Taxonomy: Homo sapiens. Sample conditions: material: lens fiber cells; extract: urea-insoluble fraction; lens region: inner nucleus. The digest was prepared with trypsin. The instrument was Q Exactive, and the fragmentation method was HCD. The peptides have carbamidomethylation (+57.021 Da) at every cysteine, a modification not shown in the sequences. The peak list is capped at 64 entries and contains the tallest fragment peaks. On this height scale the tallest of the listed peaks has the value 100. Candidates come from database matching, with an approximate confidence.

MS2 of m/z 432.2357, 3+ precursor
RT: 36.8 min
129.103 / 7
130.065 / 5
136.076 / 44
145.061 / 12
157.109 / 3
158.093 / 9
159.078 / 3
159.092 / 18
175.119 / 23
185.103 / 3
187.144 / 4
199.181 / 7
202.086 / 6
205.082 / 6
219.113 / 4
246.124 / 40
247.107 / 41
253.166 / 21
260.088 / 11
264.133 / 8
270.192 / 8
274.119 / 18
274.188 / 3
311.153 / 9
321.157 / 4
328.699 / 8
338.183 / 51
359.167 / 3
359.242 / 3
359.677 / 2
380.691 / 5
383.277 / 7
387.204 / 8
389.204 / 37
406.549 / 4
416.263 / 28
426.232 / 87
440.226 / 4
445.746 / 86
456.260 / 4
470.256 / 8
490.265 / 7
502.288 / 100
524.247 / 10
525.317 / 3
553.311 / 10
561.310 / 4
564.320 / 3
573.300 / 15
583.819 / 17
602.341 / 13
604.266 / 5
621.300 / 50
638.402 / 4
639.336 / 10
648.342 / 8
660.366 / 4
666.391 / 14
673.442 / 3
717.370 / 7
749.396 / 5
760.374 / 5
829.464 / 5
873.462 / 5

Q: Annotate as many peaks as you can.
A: {"136.076": "Y immonium", "157.109": "y1-H2O", "158.093": "y1-NH3", "175.119": "y1", "264.133": "a2", "270.192": "internal-LR", "274.119": "b2-H2O", "311.153": "y5++", "321.157": "y2-NH3", "328.699": "b5-H2O++", "338.183": "y2", "380.691": "y6-NH3++", "383.277": "internal-LLR", "387.204": "b3-H2O", "389.204": "y6++", "426.232": "precursor-H2O+++", "440.226": "internal-RPGE", "445.746": "y7++", "470.256": "b8-H2O++", "502.288": "y8++", "524.247": "y4", "583.819": "y9++", "621.300": "y5", "760.374": "y6-NH3", "873.462": "y7-NH3"}

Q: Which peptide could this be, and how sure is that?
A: QYLLRPGEYR [99%]

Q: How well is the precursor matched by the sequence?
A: With a calculated m/z of 432.2349, the error comes to +1.8 ppm.

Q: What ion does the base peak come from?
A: It is y8++ at m/z 502.288: the last 8 residues (LLRPGEYR), charge 2+.